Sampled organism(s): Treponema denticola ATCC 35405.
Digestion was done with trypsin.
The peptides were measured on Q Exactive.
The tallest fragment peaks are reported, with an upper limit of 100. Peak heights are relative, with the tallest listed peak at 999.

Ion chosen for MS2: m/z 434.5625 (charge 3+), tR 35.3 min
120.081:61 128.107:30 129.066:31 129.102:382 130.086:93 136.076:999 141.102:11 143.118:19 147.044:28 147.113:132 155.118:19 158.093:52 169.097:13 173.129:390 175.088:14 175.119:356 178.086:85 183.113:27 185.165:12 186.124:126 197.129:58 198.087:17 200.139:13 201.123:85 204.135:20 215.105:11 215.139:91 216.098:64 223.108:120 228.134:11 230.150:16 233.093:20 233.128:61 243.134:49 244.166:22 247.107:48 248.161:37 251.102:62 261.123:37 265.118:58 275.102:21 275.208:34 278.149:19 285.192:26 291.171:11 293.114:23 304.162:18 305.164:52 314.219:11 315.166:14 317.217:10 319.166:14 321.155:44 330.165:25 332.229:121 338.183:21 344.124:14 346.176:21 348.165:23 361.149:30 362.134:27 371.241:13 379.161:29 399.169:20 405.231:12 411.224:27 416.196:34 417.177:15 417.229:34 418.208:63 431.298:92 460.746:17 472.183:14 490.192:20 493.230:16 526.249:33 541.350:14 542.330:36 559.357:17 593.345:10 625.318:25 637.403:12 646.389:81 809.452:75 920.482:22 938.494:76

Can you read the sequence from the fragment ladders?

Precursor m/z 434.5625, charge 3+, neutral mass 1300.666 Da.

The y ladder begins at 19.018 (water plus a proton) and is read from the C-terminus:
y1 147.113: +128.095 = K
y2 275.208: +128.095 = K
y3 332.229: +57.021 = G
y4 431.298: +99.069 = V
y5 559.357: +128.059 = Q
y6 646.389: +87.032 = S
y7 809.452: +163.063 = Y
y8 938.494: +129.042 = E
From the last y ion to the whole peptide (MH+): 363.18 = a gap, not read here

b series, N-terminal end first, starting from the mass of a proton (1.007):
b2 251.102: +250.095 = a gap (could be S + Y, in either order)
b4 493.230: +242.128 = a gap (could be E + L/I, or K + N, in either order)

Between the cleavages of b 251.102 and y 938.494, by the precursor mass: 113.08 = L/I

The steps fix <gap 250.095>LEYSQVGKK, where a mass stands for residues that they leave open. Each L may be isoleucine.

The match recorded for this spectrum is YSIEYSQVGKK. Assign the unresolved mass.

The gap of 250.095 is YS, calculated 250.095.
The whole peptide comes to 1300.666 Da, against 1300.666 measured.

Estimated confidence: 99%
Ion assignments: {"y1-18": 129.10, "y1-17": 130.09, "imm. Y": 136.08, "y1": 147.11, "a2": 223.11, "b2-18": 233.09, "b2": 251.10, "y2": 275.21, "VGK internal": 285.19, "y3-18": 314.22, "SQV internal": 315.17, "SIE internal": 330.17, "y3": 332.23, "b3-18": 346.18, "YSQ-18 internal": 361.15, "YSQ internal": 379.16, "y7^2": 405.23, "y4": 431.30, "y8-18^2": 460.75, "b4": 493.23, "y5-17": 542.33, "y5": 559.36, "y6": 646.39, "y7": 809.45, "y8-18": 920.48, "y8": 938.49}